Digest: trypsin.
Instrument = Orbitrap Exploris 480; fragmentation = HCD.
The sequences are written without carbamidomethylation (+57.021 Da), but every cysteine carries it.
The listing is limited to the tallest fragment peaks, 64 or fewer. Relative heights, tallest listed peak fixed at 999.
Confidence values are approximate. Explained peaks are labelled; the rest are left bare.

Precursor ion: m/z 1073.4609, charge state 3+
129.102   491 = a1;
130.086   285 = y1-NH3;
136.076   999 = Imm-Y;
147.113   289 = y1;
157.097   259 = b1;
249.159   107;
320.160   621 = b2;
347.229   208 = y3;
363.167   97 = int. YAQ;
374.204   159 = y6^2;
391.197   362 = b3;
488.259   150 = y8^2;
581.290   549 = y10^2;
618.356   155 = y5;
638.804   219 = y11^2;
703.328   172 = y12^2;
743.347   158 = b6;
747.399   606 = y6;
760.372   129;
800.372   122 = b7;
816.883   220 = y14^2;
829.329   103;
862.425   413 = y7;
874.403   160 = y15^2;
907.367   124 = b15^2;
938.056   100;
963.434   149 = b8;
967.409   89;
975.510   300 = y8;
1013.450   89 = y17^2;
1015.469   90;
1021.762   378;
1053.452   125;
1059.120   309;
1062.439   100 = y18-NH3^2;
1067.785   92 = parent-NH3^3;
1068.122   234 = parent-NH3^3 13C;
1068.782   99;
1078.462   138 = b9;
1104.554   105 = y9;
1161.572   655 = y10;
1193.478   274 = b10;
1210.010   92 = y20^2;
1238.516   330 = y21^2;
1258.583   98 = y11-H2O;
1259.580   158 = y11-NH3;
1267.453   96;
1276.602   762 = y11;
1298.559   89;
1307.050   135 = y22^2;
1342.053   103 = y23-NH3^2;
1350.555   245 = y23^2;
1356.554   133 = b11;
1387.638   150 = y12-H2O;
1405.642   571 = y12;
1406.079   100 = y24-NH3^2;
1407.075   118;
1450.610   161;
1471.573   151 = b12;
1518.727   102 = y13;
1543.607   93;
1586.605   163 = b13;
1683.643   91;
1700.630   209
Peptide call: [Carbamyl]-LYAQSHGYDDYDDNLEDGEIDERDSLK
Estimated probability: 85%
Lower-ranked matches: none
Molecular formula: C135H196N36O56
Mass error: +0.4 ppm
Matched intensity: 84%
Backbone bonds with an ion: 24 of 26
Stretches of unproven order: R23-D24, S25-L26